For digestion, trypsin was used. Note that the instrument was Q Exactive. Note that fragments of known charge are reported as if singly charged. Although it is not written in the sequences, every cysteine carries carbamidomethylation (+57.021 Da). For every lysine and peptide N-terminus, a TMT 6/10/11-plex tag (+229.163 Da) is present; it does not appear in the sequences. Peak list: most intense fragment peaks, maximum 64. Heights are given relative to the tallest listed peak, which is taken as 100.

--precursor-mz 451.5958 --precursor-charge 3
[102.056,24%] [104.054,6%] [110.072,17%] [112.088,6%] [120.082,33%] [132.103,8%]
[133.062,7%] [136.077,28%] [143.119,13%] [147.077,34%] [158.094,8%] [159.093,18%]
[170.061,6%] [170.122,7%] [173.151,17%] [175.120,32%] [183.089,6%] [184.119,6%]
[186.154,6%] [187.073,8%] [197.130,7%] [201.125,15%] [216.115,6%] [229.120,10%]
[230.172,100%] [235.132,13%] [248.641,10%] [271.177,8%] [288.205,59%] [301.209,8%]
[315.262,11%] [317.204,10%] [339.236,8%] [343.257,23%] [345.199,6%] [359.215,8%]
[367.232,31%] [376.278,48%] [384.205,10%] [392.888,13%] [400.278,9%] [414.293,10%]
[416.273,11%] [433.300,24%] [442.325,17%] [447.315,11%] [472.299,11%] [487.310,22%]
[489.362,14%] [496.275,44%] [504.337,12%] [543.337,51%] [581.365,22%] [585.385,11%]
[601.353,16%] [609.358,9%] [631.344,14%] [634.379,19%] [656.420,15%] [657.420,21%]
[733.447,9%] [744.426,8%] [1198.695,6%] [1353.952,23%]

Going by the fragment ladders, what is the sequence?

Charge 3+ and m/z 451.5958 put the neutral mass of the precursor at 1351.766 Da.

y ions in order from the C-terminus, measured from water plus a proton (19.018):
y1 175.120: +156.102 = R
y2 288.205: +113.085 = L/I
y? 631.344: +343.139 = an open gap
y? 744.426: +113.082 = L/I
The gap from the last y ion to the whole peptide (MH+) is 608.35, which corresponds to an open gap

From the N-terminus, the b series, with one proton (1.007) as its origin:
b1 367.232: +366.225 = H with the terminal +229.16
b2 496.275: +129.043 = E
b3 609.358: +113.083 = L/I

What the steps support is HELL{343.139}LR; they leave the rest open. Any L could be I.

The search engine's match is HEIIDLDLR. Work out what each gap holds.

343.139: DLD, 343.138 by calculation
Total: 1351.766 Da calculated, 1351.766 Da from the precursor.

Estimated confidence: 99%
Peak annotations:
102.06	imm. E
110.07	imm. H
112.09	imm. R-17
158.09	y1-17
175.12	y1
184.12	b1^2
230.17	whole tag
248.64	b2^2
271.18	y2-17
288.21	y2
339.24	a1
367.23	b1
496.28	b2
581.37	a3
609.36	b3
631.34	y5
744.43	y6